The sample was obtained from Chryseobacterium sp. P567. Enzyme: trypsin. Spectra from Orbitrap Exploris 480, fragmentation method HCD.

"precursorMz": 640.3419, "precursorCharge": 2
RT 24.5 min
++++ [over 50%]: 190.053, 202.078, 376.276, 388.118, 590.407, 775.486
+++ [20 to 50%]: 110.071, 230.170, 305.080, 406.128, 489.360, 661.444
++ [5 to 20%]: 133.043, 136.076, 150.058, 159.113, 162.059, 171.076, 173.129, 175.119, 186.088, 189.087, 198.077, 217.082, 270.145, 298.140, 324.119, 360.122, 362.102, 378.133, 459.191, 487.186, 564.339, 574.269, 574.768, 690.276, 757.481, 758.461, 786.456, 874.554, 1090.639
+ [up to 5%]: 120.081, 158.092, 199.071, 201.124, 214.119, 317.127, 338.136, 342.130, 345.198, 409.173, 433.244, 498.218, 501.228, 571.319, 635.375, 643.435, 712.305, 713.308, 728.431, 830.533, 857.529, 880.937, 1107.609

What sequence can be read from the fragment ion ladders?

In neutral form, the 2+ precursor at m/z 640.3419 has a mass of 1278.669 Da.

Starting from water plus a proton (19.018), the y series reads from the C-terminus:
y1 376.276: +357.258 = K(+229.16)
y2 489.360: +113.084 = L/I
y3 590.407: +101.047 = T
y4 661.444: +71.037 = A
y5 775.486: +114.042 = N
y6 874.554: +99.068 = V
y8 1090.639: +216.085 = a gap, perhaps D + T, or E + S
Step from the last y ion to MH+: 189.04 = M(+15.99) with the terminal +42.01

The b series is read from the N-terminus and starts from a proton (1.007):
b1 190.053: +189.046 = M(+15.99) with the terminal +42.01
b2 305.080: +115.027 = D
b3 406.128: +101.048 = T
b? 690.276: +284.148 = a gap, perhaps Q + R
Last b ion to whole peptide (MH+, less water): 571.39 = an unresolved gap

Calculated mass 1278.669 Da; matched peptide [Acetyl]-M[Oxidation]DTVNATLK[TMT6plex]. These steps cannot tell L from I.

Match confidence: 0.99
Fragment assignments: {"158.092": "int. NA-CO", "162.059": "a1", "173.129": "int. TV-CO", "186.088": "int. NA", "189.087": "int. DT-CO", "190.053": "b1", "199.071": "int. DT-H2O", "201.124": "int. TV", "214.119": "int. VN", "217.082": "int. DT", "230.170": "cleaved tag", "305.080": "b2", "342.130": "b3-CH4SO", "376.276": "y1", "378.133": "a3", "388.118": "b3-H2O", "406.128": "b3", "487.186": "b4-H2O", "489.360": "y2", "590.407": "y3", "643.435": "y4-H2O", "661.444": "y4", "690.276": "b6", "757.481": "y5-H2O", "758.461": "y5-NH3", "775.486": "y5", "857.529": "y6-NH3", "874.554": "y6", "1090.639": "y8"}